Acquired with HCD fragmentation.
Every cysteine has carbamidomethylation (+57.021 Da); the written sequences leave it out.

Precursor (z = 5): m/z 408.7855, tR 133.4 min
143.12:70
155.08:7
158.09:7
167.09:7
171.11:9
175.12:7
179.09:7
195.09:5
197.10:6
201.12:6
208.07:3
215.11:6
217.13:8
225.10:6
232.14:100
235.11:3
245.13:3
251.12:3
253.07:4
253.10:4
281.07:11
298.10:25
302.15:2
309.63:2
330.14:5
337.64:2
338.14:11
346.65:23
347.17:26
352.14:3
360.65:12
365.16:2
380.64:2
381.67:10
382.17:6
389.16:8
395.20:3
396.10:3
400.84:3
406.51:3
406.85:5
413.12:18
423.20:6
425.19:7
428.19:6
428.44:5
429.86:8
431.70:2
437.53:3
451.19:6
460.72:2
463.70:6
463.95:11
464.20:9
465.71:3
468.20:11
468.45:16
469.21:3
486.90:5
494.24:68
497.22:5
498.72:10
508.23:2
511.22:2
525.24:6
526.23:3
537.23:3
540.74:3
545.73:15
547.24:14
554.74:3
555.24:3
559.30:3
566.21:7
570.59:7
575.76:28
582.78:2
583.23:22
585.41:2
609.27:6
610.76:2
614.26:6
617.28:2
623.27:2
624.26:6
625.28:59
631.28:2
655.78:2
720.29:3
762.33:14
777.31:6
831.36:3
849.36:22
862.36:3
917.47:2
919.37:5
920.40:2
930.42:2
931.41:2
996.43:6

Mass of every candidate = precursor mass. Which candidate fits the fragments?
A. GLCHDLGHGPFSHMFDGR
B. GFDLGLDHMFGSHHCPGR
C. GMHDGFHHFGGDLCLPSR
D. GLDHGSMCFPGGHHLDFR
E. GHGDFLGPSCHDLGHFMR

Candidate A. Matches among the b and y ions: 19 for A, 3 for B, 2 for C, 3 for D and 3 for E.

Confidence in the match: 99%
Explained peaks:
175.12  y1
232.14  y2
347.17  y3
494.24  y4
625.28  y5
762.33  y6
381.67  y6^2
849.36  y7
425.19  y7^2
996.43  y8
498.72  y8^2
547.24  y9^2
365.16  y9^3
575.76  y10^2
429.86  y11^3
570.59  y15^3
171.11  b2
468.20  b4
583.23  b5
158.09  y1-17
215.11  y2-17
330.14  y3-17
831.36  y7-18
143.12  a2
155.08  int GP
167.09  int GH-28
195.09  int GH
197.10  int SH-28
217.13  int PF-28
225.10  int SH
235.11  int FS
245.13  int PF
298.10  int CH
302.15  int GPF
413.12  int CHD
423.20  int HDLG
469.21  int PFSH